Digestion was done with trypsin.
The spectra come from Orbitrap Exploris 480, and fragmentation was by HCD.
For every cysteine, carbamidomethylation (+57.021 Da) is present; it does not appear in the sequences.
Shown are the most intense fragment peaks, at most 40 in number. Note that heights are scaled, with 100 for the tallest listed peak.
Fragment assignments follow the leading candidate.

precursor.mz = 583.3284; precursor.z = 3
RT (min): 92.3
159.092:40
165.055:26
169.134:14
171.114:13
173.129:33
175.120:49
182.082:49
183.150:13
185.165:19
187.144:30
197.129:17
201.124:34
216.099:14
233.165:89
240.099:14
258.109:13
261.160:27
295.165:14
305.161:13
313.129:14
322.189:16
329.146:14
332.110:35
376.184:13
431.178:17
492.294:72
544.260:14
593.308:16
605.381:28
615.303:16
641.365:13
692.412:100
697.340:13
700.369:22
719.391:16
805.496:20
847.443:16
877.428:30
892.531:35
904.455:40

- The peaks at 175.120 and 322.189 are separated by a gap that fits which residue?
  Gap: 147.069 | Match: phenylalanine (F) | Residue mass: 147.068

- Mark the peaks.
    175.12 y1
  305.16 y2-NH3
  322.19 y2
  492.29 y4
  605.38 y5
  641.37 b6
  692.41 y6
  805.50 y7
  892.53 y8

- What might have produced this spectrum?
  VKNEGISQSLSLGLFR, secure